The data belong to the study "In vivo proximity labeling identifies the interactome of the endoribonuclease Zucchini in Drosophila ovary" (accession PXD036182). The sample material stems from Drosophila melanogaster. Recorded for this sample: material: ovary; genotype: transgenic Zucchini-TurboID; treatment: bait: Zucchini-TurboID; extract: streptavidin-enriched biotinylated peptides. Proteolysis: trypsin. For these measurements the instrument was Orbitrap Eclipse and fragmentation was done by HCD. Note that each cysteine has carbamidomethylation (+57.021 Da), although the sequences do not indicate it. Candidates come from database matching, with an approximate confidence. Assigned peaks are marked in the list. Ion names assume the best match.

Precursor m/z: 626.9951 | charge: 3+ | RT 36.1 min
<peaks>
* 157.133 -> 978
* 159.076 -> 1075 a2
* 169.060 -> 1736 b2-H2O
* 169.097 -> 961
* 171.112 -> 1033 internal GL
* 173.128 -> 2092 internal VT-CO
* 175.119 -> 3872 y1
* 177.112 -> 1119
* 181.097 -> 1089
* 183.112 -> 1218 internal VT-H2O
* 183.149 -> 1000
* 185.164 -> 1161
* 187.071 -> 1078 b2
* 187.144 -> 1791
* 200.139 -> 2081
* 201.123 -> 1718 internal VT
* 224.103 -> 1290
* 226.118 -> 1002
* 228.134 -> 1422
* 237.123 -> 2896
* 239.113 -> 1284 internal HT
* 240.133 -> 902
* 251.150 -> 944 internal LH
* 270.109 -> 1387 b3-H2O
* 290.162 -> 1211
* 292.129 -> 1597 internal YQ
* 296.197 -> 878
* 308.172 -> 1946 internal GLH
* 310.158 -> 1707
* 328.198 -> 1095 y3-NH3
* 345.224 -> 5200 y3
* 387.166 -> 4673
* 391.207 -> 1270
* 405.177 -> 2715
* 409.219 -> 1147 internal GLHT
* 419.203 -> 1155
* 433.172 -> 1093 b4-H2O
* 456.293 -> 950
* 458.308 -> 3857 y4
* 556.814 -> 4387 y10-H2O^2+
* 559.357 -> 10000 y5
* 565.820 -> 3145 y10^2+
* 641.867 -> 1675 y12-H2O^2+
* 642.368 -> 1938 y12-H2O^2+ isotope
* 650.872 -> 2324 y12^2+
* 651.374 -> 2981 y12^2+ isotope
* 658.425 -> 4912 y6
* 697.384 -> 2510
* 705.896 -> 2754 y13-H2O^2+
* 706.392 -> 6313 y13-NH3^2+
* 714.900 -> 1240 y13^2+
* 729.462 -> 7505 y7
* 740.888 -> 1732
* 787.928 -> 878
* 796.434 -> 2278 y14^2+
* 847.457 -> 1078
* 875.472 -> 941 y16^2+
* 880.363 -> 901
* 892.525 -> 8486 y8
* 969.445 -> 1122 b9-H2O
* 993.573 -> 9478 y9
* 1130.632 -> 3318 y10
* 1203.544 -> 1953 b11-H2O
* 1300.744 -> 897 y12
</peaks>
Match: EGTYQGLHTYAVTIGLR 99%
Modified residues: none
Elemental formula: C84H131N23O26
Mass error: -0.0 ppm
Matched intensity: 74%
Stretches of unproven order: G6-L7, G15-L16